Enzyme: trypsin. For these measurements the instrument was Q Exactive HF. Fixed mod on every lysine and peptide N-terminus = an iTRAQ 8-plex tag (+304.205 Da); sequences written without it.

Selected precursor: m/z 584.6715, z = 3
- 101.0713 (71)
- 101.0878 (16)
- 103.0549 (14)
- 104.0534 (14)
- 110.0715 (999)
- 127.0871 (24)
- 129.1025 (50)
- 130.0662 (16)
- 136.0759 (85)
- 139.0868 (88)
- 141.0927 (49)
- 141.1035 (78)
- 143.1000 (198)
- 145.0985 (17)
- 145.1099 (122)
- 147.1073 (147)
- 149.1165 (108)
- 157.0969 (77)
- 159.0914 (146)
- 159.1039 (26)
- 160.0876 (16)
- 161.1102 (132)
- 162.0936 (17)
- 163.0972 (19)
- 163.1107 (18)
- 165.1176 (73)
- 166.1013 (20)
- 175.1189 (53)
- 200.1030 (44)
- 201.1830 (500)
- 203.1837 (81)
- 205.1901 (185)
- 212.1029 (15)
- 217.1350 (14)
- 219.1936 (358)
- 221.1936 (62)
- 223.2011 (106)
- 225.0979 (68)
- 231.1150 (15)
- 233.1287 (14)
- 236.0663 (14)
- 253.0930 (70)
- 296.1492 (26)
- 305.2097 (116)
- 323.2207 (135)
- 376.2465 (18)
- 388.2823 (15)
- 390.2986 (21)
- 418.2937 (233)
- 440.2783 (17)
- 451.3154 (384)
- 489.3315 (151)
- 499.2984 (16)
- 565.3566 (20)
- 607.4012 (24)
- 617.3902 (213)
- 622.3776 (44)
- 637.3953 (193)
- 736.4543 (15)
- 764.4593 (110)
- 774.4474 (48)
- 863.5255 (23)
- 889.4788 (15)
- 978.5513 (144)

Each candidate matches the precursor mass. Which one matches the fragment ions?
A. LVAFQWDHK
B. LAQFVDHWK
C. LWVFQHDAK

B, namely LAQFVDHWK. Matching the b and y ions to the spectrum gives 4 for A, 10 for B and 3 for C.

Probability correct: 99%
Labelled peaks: [(451.32, "y1 +K"), (637.40, "y2 +W"), (774.45, "y3 +H"), (889.48, "y4 +D"), (418.29, "b1 +L"), (489.33, "b2 +A"), (617.39, "b3 +Q"), (764.46, "b4 +F"), (863.53, "b5 +V"), (978.55, "b6 +D"), (390.30, "a1"), (200.10, "AQ internal"), (225.10, "DH-CO internal"), (253.09, "DH internal"), (101.07, "imm Q"), (110.07, "imm H"), (159.09, "imm W"), (305.21, "whole tag")]